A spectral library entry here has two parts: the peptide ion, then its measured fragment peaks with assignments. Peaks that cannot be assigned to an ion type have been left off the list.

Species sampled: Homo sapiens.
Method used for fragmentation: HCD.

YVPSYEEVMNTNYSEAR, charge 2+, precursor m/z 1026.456
1085.469 ... 100 y9
954.428 ... 64 y8
895.389 ... 63 y15 2+
1184.537 ... 46 y10
606.241 ... 43 int. PSYEE
235.144 ... 41 a2
1313.579 ... 37 b11
477.198 ... 36 int. PSYE
136.076 ... 34 immonium Y
705.308 ... 34 int. PSYEEV
840.384 ... 31 y7
1442.623 ... 29 y12
739.337 ... 25 b6
330.144 ... 23 int. PSY-H2O
886.879 ... 22 y15-NH3 2+
462.231 ... 19 y4
185.092 ... 18 int. PS
246.156 ... 17 y2
1789.770 ... 16 y15
348.155 ... 15 int. PSY
886.382 ... 15 y15-H2O 2+
625.294 ... 14 y5
263.139 ... 12 b2
1605.691 ... 12 y13
422.156 ... 10 int. YEE
1068.444 ... 10 y9-NH3
1692.715 ... 10 y14
167.082 ... 9 int. PS-H2O
157.097 ... 9 int. PS-CO
937.408 ... 8 y8-NH3
293.113 ... 8 int. YE
175.119 ... 7 y1
375.199 ... 7 y3
868.370 ... 5 b7
1167.512 ... 4 y10-NH3
380.145 ... 4 int. SYE
1295.573 ... 4 b11-H2O
509.186 ... 4 int. SYEE
521.223 ... 4 int. YEEV
936.409 ... 4 y8-H2O
251.103 ... 3 int. SY
1424.608 ... 3 y12-H2O
223.107 ... 3 int. SY-CO
1067.454 ... 3 y9-H2O
358.161 ... 3 int. EEV
259.093 ... 3 int. EE
803.350 ... 3 y13 2+
265.118 ... 3 int. YE-CO
822.369 ... 2 y7-H2O
944.926 ... 2 y16 2+
823.359 ... 2 y7-NH3
850.365 ... 2 b7-H2O
340.151 ... 2 int. EEV-H2O
967.437 ... 2 b8
722.310 ... 2 y6-NH3
610.282 ... 2 b5
Match probability: 0.99

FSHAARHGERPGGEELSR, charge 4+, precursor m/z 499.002
440.477 ... 100 y16 4+
440.727 ... 97 y16 4+ iso1
541.279 ... 86 y15 3+
586.966 ... 85 y16 3+
616.311 ... 81 y17 3+ iso1
615.977 ... 66 y17 3+
120.082 ... 62 immonium F
462.234 ... 34 y17 4+
462.485 ... 32 y17 4+ iso1
110.073 ... 20 immonium H
517.602 ... 20 y14 3+
207.115 ... 17 a2
662.328 ... 8 y12 2+
175.120 ... 7 y1
493.921 ... 6 y13 3+
593.795 ... 6 y11 2+
372.172 ... 6 b3
494.500 ... 6 precursor-H2O 4+
747.361 ... 5 y7
375.236 ... 4 y3
235.109 ... 4 b2
Match probability: 0.99

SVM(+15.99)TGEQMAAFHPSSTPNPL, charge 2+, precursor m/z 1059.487
229.155 ... 100 y2
440.250 ... 31 y4
1238.622 ... 26 y12
812.416 ... 25 y8
1096.552 ... 20 y10
212.103 ... 17 int. PN
334.144 ... 16 b3
474.205 ... 9 b5-H2O
1168.583 ... 8 y11 iso1
1370.664 ... 7 y13 iso1
1167.582 ... 7 y11
1369.659 ... 7 y13
249.092 ... 6 int. M(+15.99)T
1022.421 ... 6 b10
949.473 ... 5 y9
187.108 ... 5 b2
159.113 ... 5 a2
231.080 ... 4 int. M(+15.99)T-H2O
110.072 ... 3 immonium H
184.108 ... 3 int. PN-CO
Match probability: 0.99

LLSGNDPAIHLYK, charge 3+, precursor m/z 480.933
199.181 ... 100 a2
841.495 ... 59 y7
251.151 ... 29 int. IH
560.320 ... 25 y4
532.326 ... 24 int. PAIHL
374.131 ... 23 int. SGND
421.251 ... 23 y7 2+
310.177 ... 21 y2
227.176 ... 19 b2
695.389 ... 16 int. PAIHLY
419.241 ... 15 int. PAIH
673.405 ... 14 y5
129.103 ... 14 y1-H2O
147.113 ... 14 y1
423.261 ... 14 y3
230.078 ... 13 int. ND
744.443 ... 13 y6
259.104 ... 12 int. SGN
145.061 ... 11 int. SG
130.087 ... 11 y1-NH3
110.072 ... 10 immonium H
223.156 ... 8 int. IH-CO
169.098 ... 8 int. PA
364.235 ... 8 int. IHL
287.099 ... 7 int. GND
136.076 ... 7 immonium Y
956.523 ... 7 y8
414.215 ... 7 int. HLY
322.188 ... 5 int. AIH
141.103 ... 5 int. PA-CO
172.072 ... 5 int. GN
435.273 ... 4 int. AIHL
542.308 ... 4 y4-H2O
117.066 ... 4 int. SG-CO
241.094 ... 4 int. SGN-H2O
201.124 ... 4 int. LS
173.129 ... 4 int. LS-CO
582.294 ... 4 b6-H2O
282.181 ... 4 int. PAI
202.083 ... 4 int. ND-CO
292.167 ... 3 y2-H2O
607.814 ... 3 y11 2+
127.051 ... 3 int. SG-H2O
284.126 ... 2 int. DPA
564.293 ... 2 y10 2+
478.768 ... 2 y8 2+
527.301 ... 2 int. IHLY
Match probability: 0.99

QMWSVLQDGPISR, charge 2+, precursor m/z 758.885
529.311 ... 100 y5
885.481 ... 45 y8
772.397 ... 26 y7
1071.580 ... 23 y10
159.092 ... 22 immonium W
242.096 ... 19 b2-H2O
1257.660 ... 18 y11
644.338 ... 17 y6
175.119 ... 12 y1
232.112 ... 11 a2
984.551 ... 11 y9
755.372 ... 9 y7-NH3
262.152 ... 9 y2
429.159 ... 8 b3-NH3
472.290 ... 8 y4
260.107 ... 8 b2
446.187 ... 7 b3
515.209 ... 5 b4-H2O
516.195 ... 5 b4-NH3
754.390 ... 5 y7-H2O
428.176 ... 5 b3-H2O
243.079 ... 4 b2-NH3
970.444 ... 4 b8-H2O
614.278 ... 4 b5-H2O
512.284 ... 4 y5-NH3
242.150 ... 3 int. LQ
749.879 ... 3 precursor-H2O 2+
727.365 ... 2 b6-H2O
290.132 ... 1 int. MW-CO
511.300 ... 1 y5-H2O
318.125 ... 1 int. MW
187.107 ... 1 int. SV
615.267 ... 1 b5-NH3
158.093 ... 1 y1-NH3
159.113 ... 1 int. SV-CO
183.113 ... 1 int. IS-H2O
1053.566 ... 1 y10-H2O
245.124 ... 1 y2-NH3
155.082 ... 1 int. GP
455.262 ... 1 y4-NH3
201.123 ... 1 int. IS
Match probability: 0.99

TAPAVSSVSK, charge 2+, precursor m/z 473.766
387.722 ... 100 y8 2+
606.346 ... 49 y6
677.384 ... 46 y7
145.097 ... 33 a2
169.098 ... 32 int. AP
141.103 ... 25 int. AP-CO
507.281 ... 23 y5
774.440 ... 19 y8
234.145 ... 12 y2
173.092 ... 12 b2
129.103 ... 11 y1-H2O
147.113 ... 6 y1
268.166 ... 4 int. PAV
216.134 ... 4 y2-H2O
355.198 ... 3 int. PAVS
333.215 ... 3 y3
420.249 ... 3 y4
442.229 ... 3 int. PAVSS
378.719 ... 2 y8-H2O 2+
130.087 ... 2 y1-NH3
258.144 ... 2 int. AVS
Match probability: 0.99